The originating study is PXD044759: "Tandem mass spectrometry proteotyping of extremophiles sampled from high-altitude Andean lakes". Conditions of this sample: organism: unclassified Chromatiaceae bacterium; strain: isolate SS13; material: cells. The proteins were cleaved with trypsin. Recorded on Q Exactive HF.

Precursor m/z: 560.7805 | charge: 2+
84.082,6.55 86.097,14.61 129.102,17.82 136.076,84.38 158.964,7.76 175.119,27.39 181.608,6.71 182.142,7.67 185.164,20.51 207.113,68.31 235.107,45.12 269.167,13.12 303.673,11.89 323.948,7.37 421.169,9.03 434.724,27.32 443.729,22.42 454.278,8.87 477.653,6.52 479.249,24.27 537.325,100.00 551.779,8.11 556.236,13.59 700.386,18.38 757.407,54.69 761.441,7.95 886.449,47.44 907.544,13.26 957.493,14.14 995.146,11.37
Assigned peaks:
y1 +R 175.119
y4 +PHK 537.325
y4++ 269.167
y5 +Y 700.386
y6 +G 757.407
y7 +E 886.449
y7++ 443.729
y8 +A 957.493
y8++ 479.249
b2 +YA 235.107
b4 +EG 421.169
y7-H2O++ 434.724
a2 207.113
parent-H2O++ 551.779
imm K-NH3 84.082
imm Y 136.076
Sequences that fit:
* YAEGYPHKR 99%
Mods: none
Backbone bonds with an ion: 6 of 8
Measured neutral mass: 1119.546 Da
Order taken from the database: P6-K8